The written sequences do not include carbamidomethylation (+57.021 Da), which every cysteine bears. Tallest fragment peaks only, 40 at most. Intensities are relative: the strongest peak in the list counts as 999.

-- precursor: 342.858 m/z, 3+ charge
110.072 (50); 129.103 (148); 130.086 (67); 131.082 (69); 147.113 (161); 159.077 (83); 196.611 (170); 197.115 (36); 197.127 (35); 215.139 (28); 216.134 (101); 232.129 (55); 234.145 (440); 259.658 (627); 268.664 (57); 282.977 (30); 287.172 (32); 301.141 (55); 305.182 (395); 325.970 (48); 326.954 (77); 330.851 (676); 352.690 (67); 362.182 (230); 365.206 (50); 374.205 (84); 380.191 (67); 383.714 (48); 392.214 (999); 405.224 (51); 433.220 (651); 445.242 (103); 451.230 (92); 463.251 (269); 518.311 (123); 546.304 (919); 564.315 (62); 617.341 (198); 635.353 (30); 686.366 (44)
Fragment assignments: 147.113 (y1), 234.145 (y2), 305.182 (y3), 392.214 (y4), 196.611 (y4^2+), 463.251 (y5), 232.129 (y5^2+), 380.191 (b3), 451.230 (b4), 564.315 (b5), 635.353 (b6), 129.103 (y1-H2O), 130.086 (y1-NH3), 216.134 (y2-H2O), 287.172 (y3-H2O), 374.205 (y4-H2O), 445.242 (y5-H2O), 383.714 (y8-H2O^2+), 362.182 (b3-H2O), 433.220 (b4-H2O), 546.304 (b5-H2O), 617.341 (b6-H2O), 352.690 (b7-H2O^2+), 215.139 (a2), 131.082 (int AS-CO), 159.077 (int AS), 110.072 (Imm-H), 197.115 (y4^2+ isotope)
Top candidate: EIHALASASK
Reliability: 0.99
PTMs: none
Chemical formula: C44H75N13O15
Monoisotopic mass: 1025.5506 Da
Protein match: Peroxisomal acyl-coenzyme A oxidase 3 (ACOX3, O15254)
Observed mass: 1025.552 Da
Order not fixed by the main ion series: E1-H3

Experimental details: Sample source (organism): Homo sapiens. The protease used was trypsin. Fragmentation used: HCD.